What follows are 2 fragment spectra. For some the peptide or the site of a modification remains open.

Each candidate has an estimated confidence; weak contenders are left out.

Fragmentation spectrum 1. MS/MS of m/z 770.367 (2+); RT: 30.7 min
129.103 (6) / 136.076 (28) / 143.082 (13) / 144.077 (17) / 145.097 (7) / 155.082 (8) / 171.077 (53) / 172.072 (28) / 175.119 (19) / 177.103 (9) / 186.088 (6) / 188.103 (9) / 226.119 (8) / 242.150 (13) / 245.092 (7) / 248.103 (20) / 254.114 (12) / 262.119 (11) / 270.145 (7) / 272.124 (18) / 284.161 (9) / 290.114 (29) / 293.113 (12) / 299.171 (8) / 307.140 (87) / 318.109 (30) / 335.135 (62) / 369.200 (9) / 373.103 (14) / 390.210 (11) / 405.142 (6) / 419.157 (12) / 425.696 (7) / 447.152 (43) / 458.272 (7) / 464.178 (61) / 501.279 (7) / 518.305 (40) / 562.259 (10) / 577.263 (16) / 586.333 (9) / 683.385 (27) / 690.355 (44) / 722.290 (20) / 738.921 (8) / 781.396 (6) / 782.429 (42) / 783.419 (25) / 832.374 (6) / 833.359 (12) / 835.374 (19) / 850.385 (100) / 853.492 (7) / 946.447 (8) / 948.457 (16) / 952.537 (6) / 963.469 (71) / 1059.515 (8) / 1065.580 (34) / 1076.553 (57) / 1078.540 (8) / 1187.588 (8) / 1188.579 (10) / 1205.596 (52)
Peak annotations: 518.305 [y4], 425.696 [y7++ +C(cam)GD], 963.469 [y8 +L], 1076.553 [y9 +L], 1205.596 [y10 +E], 172.072 [b1 +(cam)-N], 335.135 [b2 +Y], 464.178 [b3 +E], 577.263 [b4 +L], 850.385 [b6 +LC(cam)], 129.103 [y1-H2O], 501.279 [y4-NH3], 946.447 [y8-NH3], 1187.588 [y10-H2O], 1188.579 [y10-NH3], 318.109 [b2-NH3], 447.152 [b3-NH3], 832.374 [b6-H2O], 833.359 [b6-NH3], 144.077 [a1], 307.140 [a2], 293.113 [internal-YE], 136.076 [imm. Y]
Proposed sequence: (cam)-NYELLC(cam)GDNTRK
Estimated probability: 75%
Lower-ranked matches: other (prob. 25%)

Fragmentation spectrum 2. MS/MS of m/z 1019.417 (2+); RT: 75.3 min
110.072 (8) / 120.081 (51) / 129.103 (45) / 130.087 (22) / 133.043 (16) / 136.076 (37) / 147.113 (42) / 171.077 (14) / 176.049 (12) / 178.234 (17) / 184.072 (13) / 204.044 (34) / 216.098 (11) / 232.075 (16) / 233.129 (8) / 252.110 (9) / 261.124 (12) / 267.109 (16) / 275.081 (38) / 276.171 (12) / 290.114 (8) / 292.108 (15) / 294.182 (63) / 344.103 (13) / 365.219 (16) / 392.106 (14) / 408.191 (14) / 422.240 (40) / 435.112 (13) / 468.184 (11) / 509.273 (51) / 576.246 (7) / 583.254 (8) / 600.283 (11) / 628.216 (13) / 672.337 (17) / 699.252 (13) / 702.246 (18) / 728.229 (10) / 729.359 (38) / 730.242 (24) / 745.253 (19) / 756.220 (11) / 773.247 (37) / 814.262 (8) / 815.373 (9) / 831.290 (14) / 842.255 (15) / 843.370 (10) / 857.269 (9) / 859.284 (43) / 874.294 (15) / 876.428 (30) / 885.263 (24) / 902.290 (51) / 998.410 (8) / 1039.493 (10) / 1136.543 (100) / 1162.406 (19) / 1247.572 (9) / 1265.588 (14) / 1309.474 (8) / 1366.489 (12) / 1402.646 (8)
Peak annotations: 147.113 [y1 +K], 294.182 [y2 +F], 365.219 [y3 +A], 422.240 [y4 +G], 509.273 [y5 +S], 672.337 [y6 +Y], 729.359 [y7 +G], 876.428 [y8 +F], 1039.493 [y9 +Y], 1136.543 [y10 +P], 1265.588 [y11 +E], 1402.646 [y12 +H], 204.044 [b1 +(carb)-C(cam)], 275.081 [b2 +A], 435.112 [b3 +C(cam)], 773.247 [b6 +SNH], 902.290 [b7 +E], 1162.406 [b9 +PY], 1309.474 [b10 +F], 1366.489 [b11 +G], 129.103 [y1-H2O], 130.087 [y1-NH3], 276.171 [y2-H2O], 1247.572 [y11-H2O], 756.220 [b6-NH3], 885.263 [b7-NH3], 176.049 [a1], 745.253 [a6], 874.294 [a7], 216.098 [internal-SGA], 232.075 [internal-AC(cam)], 233.129 [internal-PY-CO], 252.110 [internal-NH], 261.124 [internal-PY], 267.109 [internal-HE], 408.191 [internal-PYF], 468.184 [internal-SNHE], 110.072 [imm. H], 120.081 [imm. F], 133.043 [imm. C(cam)], 136.076 [imm. Y]
Proposed sequence: (carb)-C(cam)AC(cam)SNHEPYFGYSGAFK
Estimated probability: 85%
Lower-ranked matches: other (prob. 15%)
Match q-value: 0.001
Taxon: Bos taurus

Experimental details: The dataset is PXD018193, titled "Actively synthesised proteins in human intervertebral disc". Sample origin: Homo sapiens. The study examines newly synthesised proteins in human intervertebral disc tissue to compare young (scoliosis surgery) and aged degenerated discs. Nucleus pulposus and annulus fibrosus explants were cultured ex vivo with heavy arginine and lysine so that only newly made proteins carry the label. The enzyme used for digestion was trypsin. For these measurements the instrument was Orbitrap Fusion Lumos and fragmentation was done by HCD.